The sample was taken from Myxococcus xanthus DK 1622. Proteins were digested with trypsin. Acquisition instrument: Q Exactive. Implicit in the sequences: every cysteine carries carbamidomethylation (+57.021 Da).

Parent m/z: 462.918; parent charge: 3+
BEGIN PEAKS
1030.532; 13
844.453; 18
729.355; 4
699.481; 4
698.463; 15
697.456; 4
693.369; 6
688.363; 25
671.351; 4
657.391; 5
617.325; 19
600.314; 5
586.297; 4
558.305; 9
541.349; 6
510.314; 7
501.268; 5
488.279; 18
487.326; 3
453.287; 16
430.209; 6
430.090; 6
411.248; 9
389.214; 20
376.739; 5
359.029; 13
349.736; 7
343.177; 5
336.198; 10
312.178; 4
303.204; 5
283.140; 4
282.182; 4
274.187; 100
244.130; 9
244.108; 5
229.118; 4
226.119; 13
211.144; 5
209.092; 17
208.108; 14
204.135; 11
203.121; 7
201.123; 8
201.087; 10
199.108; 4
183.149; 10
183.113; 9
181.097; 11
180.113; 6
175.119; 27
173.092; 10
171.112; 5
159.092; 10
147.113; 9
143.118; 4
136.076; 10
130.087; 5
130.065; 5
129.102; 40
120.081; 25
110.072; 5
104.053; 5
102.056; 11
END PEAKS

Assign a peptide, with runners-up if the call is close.
IDKWGVAEVDVR
Certainty: near certain
Alternative assignments: none in contention

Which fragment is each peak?
y1	175.12
y2	274.19
y3	389.21
y4	488.28
y5	617.33
y6	688.36
y8	844.45
y9	1030.53
b2	229.12
b5	600.31
a2	201.12
internal WGV	343.18
internal DKW	430.21
immonium E	102.06
immonium W	159.09

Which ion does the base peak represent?
The signal at m/z 274.187 is annotated y2: the last 2 residues (VR), charge 1+.

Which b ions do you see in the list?
b2 and b5.